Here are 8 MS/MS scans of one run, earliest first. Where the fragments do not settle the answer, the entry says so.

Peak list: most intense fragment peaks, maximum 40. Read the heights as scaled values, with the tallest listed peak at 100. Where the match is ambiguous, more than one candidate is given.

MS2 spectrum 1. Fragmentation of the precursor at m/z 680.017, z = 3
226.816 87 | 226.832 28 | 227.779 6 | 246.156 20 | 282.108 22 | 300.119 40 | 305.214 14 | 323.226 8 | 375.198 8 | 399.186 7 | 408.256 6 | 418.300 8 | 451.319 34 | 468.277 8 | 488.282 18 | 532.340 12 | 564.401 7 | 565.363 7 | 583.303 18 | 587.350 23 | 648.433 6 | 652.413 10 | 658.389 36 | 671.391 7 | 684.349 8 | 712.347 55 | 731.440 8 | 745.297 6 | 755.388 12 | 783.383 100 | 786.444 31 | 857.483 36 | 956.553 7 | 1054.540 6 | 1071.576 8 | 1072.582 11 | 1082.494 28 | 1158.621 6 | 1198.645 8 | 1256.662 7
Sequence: [+304.2071]-YDEAPSN[+0.9840]VAQAVIEAR 0.99
Ions assigned:
226.816 87 <unknown> | 226.832 28 <unknown> | 227.779 6 <unknown> | 246.156 20 <y2> | 282.108 22 <int. PSN[+0.9840]-H2O> | 300.119 40 <int. PSN[+0.9840]> | 305.214 14 <whole tag> | 323.226 8 <unknown> | 375.198 8 <y3> | 399.186 7 <int. PSN[+0.9840]V> | 408.256 6 <unknown> | 418.300 8 <unknown> | 451.319 34 <unknown> | 468.277 8 <b1> | 488.282 18 <y4> | 532.340 12 <unknown> | 564.401 7 <unknown> | 565.363 7 <unknown> | 583.303 18 <b2> | 587.350 23 <y5> | 648.433 6 <unknown> | 652.413 10 <unknown> | 658.389 36 <y6> | 671.391 7 <unknown> | 684.349 8 <a3> | 712.347 55 <b3> | 731.440 8 <unknown> | 745.297 6 <unknown> | 755.388 12 <a4> | 783.383 100 <b4> | 786.444 31 <y7> | 857.483 36 <y8> | 956.553 7 <y9> | 1054.540 6 <unknown> | 1071.576 8 <y10> | 1072.582 11 <unknown> | 1082.494 28 <b7> | 1158.621 6 <unknown> | 1198.645 8 <unknown> | 1256.662 7 <unknown>

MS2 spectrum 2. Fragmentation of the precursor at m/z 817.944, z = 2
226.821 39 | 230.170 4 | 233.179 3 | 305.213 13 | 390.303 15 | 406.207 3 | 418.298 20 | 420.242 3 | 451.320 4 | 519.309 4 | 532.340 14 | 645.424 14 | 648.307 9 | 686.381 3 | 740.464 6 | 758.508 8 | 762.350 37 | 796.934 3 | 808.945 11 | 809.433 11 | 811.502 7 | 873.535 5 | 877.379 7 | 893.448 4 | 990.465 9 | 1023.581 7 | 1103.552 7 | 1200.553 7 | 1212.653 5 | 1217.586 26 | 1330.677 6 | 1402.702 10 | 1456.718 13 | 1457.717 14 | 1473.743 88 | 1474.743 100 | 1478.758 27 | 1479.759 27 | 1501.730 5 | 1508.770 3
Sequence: [+304.2071]-INLLDD[-18.0106]NQFTR 0.90
Ions assigned:
226.821 39 <unknown> | 230.170 4 <unknown> | 233.179 3 <unknown> | 305.213 13 <whole tag> | 390.303 15 <a1> | 406.207 3 <y3-NH3> | 418.298 20 <b1> | 420.242 3 <unknown> | 451.320 4 <unknown> | 519.309 4 <unknown> | 532.340 14 <b2> | 645.424 14 <b3> | 648.307 9 <y5-NH3> | 686.381 3 <unknown> | 740.464 6 <unknown> | 758.508 8 <b4> | 762.350 37 <y6> | 796.934 3 <unknown> | 808.945 11 <p-H2O++> | 809.433 11 <p-NH3++> | 811.502 7 <unknown> | 873.535 5 <b5> | 877.379 7 <y7> | 893.448 4 <unknown> | 990.465 9 <y8> | 1023.581 7 <unknown> | 1103.552 7 <y9> | 1200.553 7 <y10-NH3> | 1212.653 5 <b8> | 1217.586 26 <y10> | 1330.677 6 <unknown> | 1402.702 10 <unknown> | 1456.718 13 <unknown> | 1457.717 14 <unknown> | 1473.743 88 <unknown> | 1474.743 100 <unknown> | 1478.758 27 <unknown> | 1479.759 27 <unknown> | 1501.730 5 <unknown> | 1508.770 3 <unknown>

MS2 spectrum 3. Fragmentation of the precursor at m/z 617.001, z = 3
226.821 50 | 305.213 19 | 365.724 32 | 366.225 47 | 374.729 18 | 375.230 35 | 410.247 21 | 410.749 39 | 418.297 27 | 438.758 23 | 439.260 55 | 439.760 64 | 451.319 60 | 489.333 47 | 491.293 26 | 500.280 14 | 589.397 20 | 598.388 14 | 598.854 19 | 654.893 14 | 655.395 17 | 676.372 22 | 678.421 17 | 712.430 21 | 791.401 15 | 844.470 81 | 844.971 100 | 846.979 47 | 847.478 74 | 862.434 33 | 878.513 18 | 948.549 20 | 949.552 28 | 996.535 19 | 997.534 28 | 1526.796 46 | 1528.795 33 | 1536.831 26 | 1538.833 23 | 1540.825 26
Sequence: [+304.2071]-WGQN[+0.9840]AFQNFK[+304.2071] 0.90
Ions assigned:
226.821 50 <unknown> | 305.213 19 <whole tag> | 365.724 32 <unknown> | 366.225 47 <unknown> | 374.729 18 <unknown> | 375.230 35 <unknown> | 410.247 21 <unknown> | 410.749 39 <unknown> | 418.297 27 <unknown> | 438.758 23 <unknown> | 439.260 55 <unknown> | 439.760 64 <unknown> | 451.319 60 <y1> | 489.333 47 <unknown> | 491.293 26 <b1> | 500.280 14 <unknown> | 589.397 20 <unknown> | 598.388 14 <y2> | 598.854 19 <unknown> | 654.893 14 <unknown> | 655.395 17 <unknown> | 676.372 22 <b3> | 678.421 17 <unknown> | 712.430 21 <y3> | 791.401 15 <b4> | 844.470 81 <unknown> | 844.971 100 <unknown> | 846.979 47 <unknown> | 847.478 74 <unknown> | 862.434 33 <b5> | 878.513 18 <unknown> | 948.549 20 <unknown> | 949.552 28 <unknown> | 996.535 19 <unknown> | 997.534 28 <unknown> | 1526.796 46 <unknown> | 1528.795 33 <unknown> | 1536.831 26 <unknown> | 1538.833 23 <unknown> | 1540.825 26 <unknown>

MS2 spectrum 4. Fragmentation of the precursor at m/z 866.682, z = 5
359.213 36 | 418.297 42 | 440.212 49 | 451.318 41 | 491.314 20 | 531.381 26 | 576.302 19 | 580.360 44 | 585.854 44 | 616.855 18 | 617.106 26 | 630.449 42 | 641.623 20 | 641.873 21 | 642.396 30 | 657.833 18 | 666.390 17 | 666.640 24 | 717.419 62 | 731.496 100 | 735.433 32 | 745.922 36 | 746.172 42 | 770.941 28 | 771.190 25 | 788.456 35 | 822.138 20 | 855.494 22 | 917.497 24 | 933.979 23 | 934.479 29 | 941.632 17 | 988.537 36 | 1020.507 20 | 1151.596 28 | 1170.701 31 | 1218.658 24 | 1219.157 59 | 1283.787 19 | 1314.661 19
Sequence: [+304.2071]-ENDTINLVK[+304.2071]DERIIVTPINDIYYAEAHEK[+304.2071] selected as M+1 0.80
Ions assigned:
359.213 36 <y3++> | 418.297 42 <unknown> | 440.212 49 <int. PIND> | 451.318 41 <y1> | 491.314 20 <unknown> | 531.381 26 <unknown> | 576.302 19 <y7++> | 580.360 44 <y2> | 585.854 44 <unknown> | 616.855 18 <unknown> | 617.106 26 <unknown> | 630.449 42 <unknown> | 641.623 20 <unknown> | 641.873 21 <unknown> | 642.396 30 <unknown> | 657.833 18 <y8++> | 666.390 17 <unknown> | 666.640 24 <unknown> | 717.419 62 <y3> | 731.496 100 <unknown> | 735.433 32 <unknown> | 745.922 36 <unknown> | 746.172 42 <unknown> | 770.941 28 <unknown> | 771.190 25 <unknown> | 788.456 35 <y4> | 822.138 20 <unknown> | 855.494 22 <unknown> | 917.497 24 <y5> | 933.979 23 <y13++> | 934.479 29 <y13++ 13C> | 941.632 17 <unknown> | 988.537 36 <y6> | 1020.507 20 <unknown> | 1151.596 28 <y7> | 1170.701 31 <unknown> | 1218.658 24 <unknown> | 1219.157 59 <unknown> | 1283.787 19 <unknown> | 1314.661 19 <y8>

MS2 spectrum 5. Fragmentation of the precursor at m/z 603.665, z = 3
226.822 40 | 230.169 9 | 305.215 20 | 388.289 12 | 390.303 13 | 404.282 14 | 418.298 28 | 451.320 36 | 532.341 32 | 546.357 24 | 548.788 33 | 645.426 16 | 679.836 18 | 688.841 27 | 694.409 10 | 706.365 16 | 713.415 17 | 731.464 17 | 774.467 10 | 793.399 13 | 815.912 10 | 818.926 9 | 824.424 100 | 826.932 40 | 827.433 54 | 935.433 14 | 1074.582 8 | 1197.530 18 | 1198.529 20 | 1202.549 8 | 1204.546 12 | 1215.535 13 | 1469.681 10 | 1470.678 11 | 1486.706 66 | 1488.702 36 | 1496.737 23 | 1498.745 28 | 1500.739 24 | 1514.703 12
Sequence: [+304.2071]-IQGGWLDFDK[+304.2071] plus a sodium ion in place of a proton (+21.982 Da), site not determined 0.40
Ions assigned:
226.822 40 <unknown> | 230.169 9 <unknown> | 305.215 20 <whole tag> | 388.289 12 <unknown> | 390.303 13 <a1> | 404.282 14 <unknown> | 418.298 28 <b1> | 451.320 36 <y1> | 532.341 32 <unknown> | 546.357 24 <b2> | 548.788 33 <unknown> | 645.426 16 <unknown> | 679.836 18 <unknown> | 688.841 27 <unknown> | 694.409 10 <unknown> | 706.365 16 <unknown> | 713.415 17 <y3> | 731.464 17 <unknown> | 774.467 10 <unknown> | 793.399 13 <unknown> | 815.912 10 <unknown> | 818.926 9 <unknown> | 824.424 100 <unknown> | 826.932 40 <unknown> | 827.433 54 <unknown> | 935.433 14 <unknown> | 1074.582 8 <unknown> | 1197.530 18 <unknown> | 1198.529 20 <unknown> | 1202.549 8 <unknown> | 1204.546 12 <unknown> | 1215.535 13 <unknown> | 1469.681 10 <unknown> | 1470.678 11 <unknown> | 1486.706 66 <unknown> | 1488.702 36 <unknown> | 1496.737 23 <unknown> | 1498.745 28 <unknown> | 1500.739 24 <unknown> | 1514.703 12 <unknown>

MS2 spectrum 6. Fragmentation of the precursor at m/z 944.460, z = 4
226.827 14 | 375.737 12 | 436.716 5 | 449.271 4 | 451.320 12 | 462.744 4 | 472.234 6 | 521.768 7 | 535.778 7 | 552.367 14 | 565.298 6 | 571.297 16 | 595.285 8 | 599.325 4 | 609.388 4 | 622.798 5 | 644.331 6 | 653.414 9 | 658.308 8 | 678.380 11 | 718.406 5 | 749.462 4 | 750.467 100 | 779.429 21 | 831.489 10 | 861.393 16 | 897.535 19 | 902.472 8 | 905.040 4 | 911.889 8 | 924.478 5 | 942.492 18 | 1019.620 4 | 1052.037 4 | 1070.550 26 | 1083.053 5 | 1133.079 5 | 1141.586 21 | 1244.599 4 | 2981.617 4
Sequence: [+304.2071]-DSHPMAVM[+15.9949]C[+57.0215]GITGALAAFYHDSLDVNNPRHR selected as M+2 0.55
Ions assigned:
226.827 14 <unknown> | 375.737 12 <unknown> | 436.716 5 <b5++> | 449.271 4 <unknown> | 451.320 12 <unknown> | 462.744 4 <unknown> | 472.234 6 <b6++> | 521.768 7 <b7++> | 535.778 7 <unknown> | 552.367 14 <unknown> | 565.298 6 <unknown> | 571.297 16 <unknown> | 595.285 8 <b8++> | 599.325 4 <unknown> | 609.388 4 <unknown> | 622.798 5 <unknown> | 644.331 6 <b3> | 653.414 9 <unknown> | 658.308 8 <unknown> | 678.380 11 <unknown> | 718.406 5 <unknown> | 749.462 4 <unknown> | 750.467 100 <unknown> | 779.429 21 <unknown> | 831.489 10 <unknown> | 861.393 16 <unknown> | 897.535 19 <unknown> | 902.472 8 <unknown> | 905.040 4 <unknown> | 911.889 8 <unknown> | 924.478 5 <unknown> | 942.492 18 <unknown> | 1019.620 4 <unknown> | 1052.037 4 <unknown> | 1070.550 26 <unknown> | 1083.053 5 <unknown> | 1133.079 5 <unknown> | 1141.586 21 <unknown> | 1244.599 4 <unknown> | 2981.617 4 <unknown>

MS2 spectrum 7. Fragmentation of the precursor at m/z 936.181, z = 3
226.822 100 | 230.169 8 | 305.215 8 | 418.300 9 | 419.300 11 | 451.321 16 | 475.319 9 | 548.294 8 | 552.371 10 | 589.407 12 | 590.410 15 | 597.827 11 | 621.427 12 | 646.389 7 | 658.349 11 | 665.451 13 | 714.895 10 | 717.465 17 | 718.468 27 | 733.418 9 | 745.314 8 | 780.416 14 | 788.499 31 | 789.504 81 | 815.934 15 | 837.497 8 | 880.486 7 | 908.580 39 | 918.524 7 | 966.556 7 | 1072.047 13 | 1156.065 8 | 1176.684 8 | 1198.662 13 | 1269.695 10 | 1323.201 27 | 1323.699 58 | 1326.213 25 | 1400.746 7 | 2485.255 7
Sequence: [+304.2071]-GGNLSFGTGVVIMAPLEGDITK[+304.2071] with a sodium ion in place of a proton (+21.982 Da); the site is not settled 0.40
Ions assigned:
226.822 100 <unknown> | 230.169 8 <unknown> | 305.215 8 <whole tag> | 418.300 9 <unknown> | 419.300 11 <unknown> | 451.321 16 <y1> | 475.319 9 <unknown> | 548.294 8 <unknown> | 552.371 10 <y2> | 589.407 12 <unknown> | 590.410 15 <unknown> | 597.827 11 <unknown> | 621.427 12 <unknown> | 646.389 7 <b4> | 658.349 11 <unknown> | 665.451 13 <y3> | 714.895 10 <unknown> | 717.465 17 <unknown> | 718.468 27 <unknown> | 733.418 9 <b5> | 745.314 8 <unknown> | 780.416 14 <unknown> | 788.499 31 <unknown> | 789.504 81 <unknown> | 815.934 15 <unknown> | 837.497 8 <y5> | 880.486 7 <b6> | 908.580 39 <unknown> | 918.524 7 <unknown> | 966.556 7 <unknown> | 1072.047 13 <unknown> | 1156.065 8 <unknown> | 1176.684 8 <unknown> | 1198.662 13 <y8> | 1269.695 10 <y9> | 1323.201 27 <unknown> | 1323.699 58 <unknown> | 1326.213 25 <unknown> | 1400.746 7 <y10> | 2485.255 7 <unknown>

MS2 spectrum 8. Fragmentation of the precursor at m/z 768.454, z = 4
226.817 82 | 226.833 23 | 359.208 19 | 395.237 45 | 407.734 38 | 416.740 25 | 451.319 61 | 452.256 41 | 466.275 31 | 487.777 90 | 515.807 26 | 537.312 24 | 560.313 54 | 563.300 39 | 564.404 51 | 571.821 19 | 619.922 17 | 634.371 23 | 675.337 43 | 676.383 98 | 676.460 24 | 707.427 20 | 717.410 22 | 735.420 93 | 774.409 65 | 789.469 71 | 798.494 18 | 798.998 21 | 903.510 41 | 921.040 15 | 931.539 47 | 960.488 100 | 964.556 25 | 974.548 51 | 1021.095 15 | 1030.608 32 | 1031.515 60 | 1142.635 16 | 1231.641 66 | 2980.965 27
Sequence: [+304.2071]-S[+27.9949]TLTPVVISNMDEIK[+304.2071]ELIK[+304.2071] 0.60; alternatively [+304.2071]-ST[+27.9949]LTPVVISNMDEIK[+304.2071]ELIK[+304.2071] 0.30
Ions assigned (first sequence):
226.817 82 <unknown> | 226.833 23 <unknown> | 359.208 19 <unknown> | 395.237 45 <unknown> | 407.734 38 <unknown> | 416.740 25 <unknown> | 451.319 61 <y1> | 452.256 41 <unknown> | 466.275 31 <unknown> | 487.777 90 <unknown> | 515.807 26 <unknown> | 537.312 24 <unknown> | 560.313 54 <unknown> | 563.300 39 <unknown> | 564.404 51 <y2> | 571.821 19 <unknown> | 619.922 17 <y5++> | 634.371 23 <b3> | 675.337 43 <unknown> | 676.383 98 <unknown> | 676.460 24 <y6++> | 707.427 20 <a4> | 717.410 22 <b4-H2O> | 735.420 93 <b4> | 774.409 65 <unknown> | 789.469 71 <unknown> | 798.494 18 <y8++> | 798.998 21 <y8++ 13C> | 903.510 41 <unknown> | 921.040 15 <y10++> | 931.539 47 <b6> | 960.488 100 <unknown> | 964.556 25 <y11++> | 974.548 51 <unknown> | 1021.095 15 <y12++> | 1030.608 32 <b7> | 1031.515 60 <unknown> | 1142.635 16 <unknown> | 1231.641 66 <unknown> | 2980.965 27 <unknown>

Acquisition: Peptides were produced with trypsin as the protease. Spectra were acquired on Orbitrap Fusion Lumos.